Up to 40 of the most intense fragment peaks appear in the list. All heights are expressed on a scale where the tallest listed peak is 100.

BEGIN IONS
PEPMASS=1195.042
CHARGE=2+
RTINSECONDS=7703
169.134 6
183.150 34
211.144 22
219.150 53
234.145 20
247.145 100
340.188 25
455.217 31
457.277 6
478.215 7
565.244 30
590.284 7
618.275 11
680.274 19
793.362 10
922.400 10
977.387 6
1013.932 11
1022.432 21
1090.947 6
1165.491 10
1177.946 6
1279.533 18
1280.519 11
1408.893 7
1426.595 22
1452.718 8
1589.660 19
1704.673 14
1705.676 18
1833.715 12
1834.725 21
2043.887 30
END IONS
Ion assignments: 183.150 -> PI-CO internal, 211.144 -> PI internal, 219.150 -> a2, 234.145 -> y2, 247.145 -> b2, 340.188 -> PIE internal, 455.217 -> PIED internal, 457.277 -> FVPI internal, 478.215 -> y4, 565.244 -> y5, 618.275 -> PIEDY internal, 680.274 -> y6, 793.362 -> y7, 922.400 -> y8, 1013.932 -> y17-NH3++, 1022.432 -> y17++, 1165.491 -> y10, 1279.533 -> y11, 1426.595 -> y12, 1589.660 -> y13, 1704.673 -> y14, 1705.676 -> y14 M+1, 1833.715 -> y15, 1834.725 -> y15 M+1, 2043.887 -> y17
Call: VFVPIEDYFNNEELDSEDSK, probability 99%
Mods: none; Calculated mass: 2388.0645 Da; Matched intensity: 91%; Bond coverage: 14 of 19; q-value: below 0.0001; Source protein: Origin recognition complex subunit 3 (Orc3, Q9JK30); Stretches of unproven order: V1-F2, P4-I5, N11-E12, E17-D18, S19-K20

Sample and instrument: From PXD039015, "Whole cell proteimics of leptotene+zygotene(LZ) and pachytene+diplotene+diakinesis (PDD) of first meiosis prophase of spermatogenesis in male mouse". Source organism: Mus musculus. FACS-sorted germ cells lysed in 5% SDS, reduced, alkylated, trypsin digested on S-Trap, StageTip desalted; nanoLC C18 120-min gradient, Q Exactive Plus data-dependent HCD top15, label-free quantification. The proteins underwent trypsin digestion. The instrument was Q Exactive Plus, and the fragmentation method was HCD.